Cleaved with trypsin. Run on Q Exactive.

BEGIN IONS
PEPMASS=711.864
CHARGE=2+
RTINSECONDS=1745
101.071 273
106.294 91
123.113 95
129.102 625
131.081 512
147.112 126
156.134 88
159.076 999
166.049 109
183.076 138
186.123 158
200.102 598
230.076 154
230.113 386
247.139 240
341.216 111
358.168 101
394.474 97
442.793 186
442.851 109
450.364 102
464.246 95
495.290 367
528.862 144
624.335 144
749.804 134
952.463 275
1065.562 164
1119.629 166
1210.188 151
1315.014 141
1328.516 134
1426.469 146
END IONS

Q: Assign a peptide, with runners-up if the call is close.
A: SAAQINDVEYGKK
Match probability: 99%

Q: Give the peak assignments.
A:
y1	147.112
y4	495.290
y5	624.335
y8	952.463
y9	1065.562
b2	159.076
b3	230.113
b4	358.168
y1-H2O	129.102
a2	131.081
internal GK	186.123
internal AQ	200.102
internal ND	230.076
imm. Q	101.071

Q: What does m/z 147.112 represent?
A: The peak at m/z 147.112 is the ion y1, which here means the last residue (K), charge 1+.

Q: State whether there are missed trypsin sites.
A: Yes, 1: after K12.

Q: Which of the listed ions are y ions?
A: y1, y4, y5, y8 and y9.

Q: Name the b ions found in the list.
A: b2, b3 and b4.